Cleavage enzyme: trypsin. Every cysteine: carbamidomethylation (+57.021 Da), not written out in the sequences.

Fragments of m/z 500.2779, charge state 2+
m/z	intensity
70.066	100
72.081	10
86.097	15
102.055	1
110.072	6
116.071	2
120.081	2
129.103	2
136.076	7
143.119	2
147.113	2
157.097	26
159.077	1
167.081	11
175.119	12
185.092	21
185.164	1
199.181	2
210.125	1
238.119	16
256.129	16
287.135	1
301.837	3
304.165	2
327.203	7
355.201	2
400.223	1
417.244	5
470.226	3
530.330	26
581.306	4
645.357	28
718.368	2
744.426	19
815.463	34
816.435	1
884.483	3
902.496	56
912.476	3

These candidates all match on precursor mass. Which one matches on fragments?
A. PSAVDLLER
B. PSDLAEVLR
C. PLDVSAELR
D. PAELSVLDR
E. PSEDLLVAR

Candidate A, PSAVDLLER. Matched b and y ions stand at 12 for A, 4 for B, 3 for C, 2 for D and 4 for E.

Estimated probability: 99%
Ions assigned: 175.119: y1 | 304.165: y2 | 417.244: y3 | 530.330: y4 | 645.357: y5 | 744.426: y6 | 815.463: y7 | 902.496: y8 | 185.092: b2 | 256.129: b3 | 355.201: b4 | 470.226: b5 | 287.135: y2-NH3 | 400.223: y3-NH3 | 884.483: y8-H2O | 167.081: b2-H2O | 238.119: b3-H2O | 157.097: a2 | 327.203: a4 | 159.077: internal-SA | 70.066: imm P | 72.081: imm V | 86.097: imm L/I | 102.055: imm E